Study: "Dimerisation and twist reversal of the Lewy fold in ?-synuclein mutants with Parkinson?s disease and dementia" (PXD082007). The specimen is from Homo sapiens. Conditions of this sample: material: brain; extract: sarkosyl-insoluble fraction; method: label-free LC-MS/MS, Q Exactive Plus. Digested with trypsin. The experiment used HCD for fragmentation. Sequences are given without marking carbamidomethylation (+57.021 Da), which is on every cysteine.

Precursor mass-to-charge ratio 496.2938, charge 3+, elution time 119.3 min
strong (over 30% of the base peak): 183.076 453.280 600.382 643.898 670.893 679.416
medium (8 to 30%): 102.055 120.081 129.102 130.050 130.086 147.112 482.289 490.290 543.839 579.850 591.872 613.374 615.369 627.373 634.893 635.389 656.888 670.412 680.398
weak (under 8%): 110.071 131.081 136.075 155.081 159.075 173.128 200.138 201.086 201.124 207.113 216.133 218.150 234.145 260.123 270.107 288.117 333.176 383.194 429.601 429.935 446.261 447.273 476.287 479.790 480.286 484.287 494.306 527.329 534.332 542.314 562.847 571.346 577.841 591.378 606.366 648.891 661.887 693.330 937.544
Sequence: [Acetyl]-SASLVRATVRAVSK
Est. probability: 99%
Modifications: acetylation on the N-terminus
Intensity explained: 71%
Bonds covered: 9 of 13
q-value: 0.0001
Observed mass: 1485.860 Da
Residues the ladder does not order: R6-R10
Fragment annotation:
m/z 102.055: a1
m/z 129.102: y1-H2O
m/z 130.050: b1
m/z 130.086: y1-NH3
m/z 131.081: internal AS-CO
m/z 147.112: y1
m/z 159.075: internal AS
m/z 173.128: internal SL-CO
m/z 183.076: b2-H2O
m/z 201.086: b2
m/z 201.124: internal SL
m/z 216.133: y2-H2O
m/z 234.145: y2
m/z 260.123: a3
m/z 270.107: b3-H2O
m/z 288.117: b3
m/z 383.194: b4-H2O
m/z 429.601: y12(3+)
m/z 429.935: y12(3+) iso1
m/z 453.280: y13(3+)
m/z 490.290: p-H2O(3+)
m/z 494.306: y9(2+)
m/z 542.314: b10(2+)
m/z 543.839: y10(2+)
m/z 577.841: b11(2+)
m/z 591.378: y11-H2O(2+)
m/z 591.872: y11-NH3(2+)
m/z 600.382: y11(2+)
m/z 627.373: b12(2+)
m/z 634.893: y12-H2O(2+)
m/z 635.389: y12-NH3(2+)
m/z 643.898: y12(2+)
m/z 670.412: y13-H2O(2+)
m/z 679.416: y13(2+)